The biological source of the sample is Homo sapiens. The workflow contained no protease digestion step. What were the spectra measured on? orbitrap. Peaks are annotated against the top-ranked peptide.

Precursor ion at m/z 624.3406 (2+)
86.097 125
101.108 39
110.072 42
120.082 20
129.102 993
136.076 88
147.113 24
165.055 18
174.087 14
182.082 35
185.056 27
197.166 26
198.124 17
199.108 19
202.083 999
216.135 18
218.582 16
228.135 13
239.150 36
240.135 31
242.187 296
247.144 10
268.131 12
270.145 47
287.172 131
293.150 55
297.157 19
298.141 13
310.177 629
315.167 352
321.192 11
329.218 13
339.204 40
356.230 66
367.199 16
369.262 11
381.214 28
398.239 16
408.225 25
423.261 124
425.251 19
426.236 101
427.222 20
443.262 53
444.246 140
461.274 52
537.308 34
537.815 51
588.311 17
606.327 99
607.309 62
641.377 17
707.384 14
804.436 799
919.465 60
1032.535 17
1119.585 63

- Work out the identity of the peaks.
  {"Imm-L/I": 86.10, "a1": 101.11, "Imm-Y": 136.08, "y1": 182.08, "b2-H2O": 198.12, "b2-NH3": 199.11, "b2": 216.14, "b3": 329.22, "b4-H2O": 426.24, "b4-NH3": 427.22, "b4": 444.25, "y6": 707.38, "y7": 804.44, "y8": 919.47, "y10": 1119.59}

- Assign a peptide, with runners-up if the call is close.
  KSLDPGQRALY
Match probability: 99%

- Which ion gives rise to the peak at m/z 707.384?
  Peak m/z 707.384 -> y6: the last 6 residues (GQRALY), charge 1+.

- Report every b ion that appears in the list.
  b2, b3 and b4.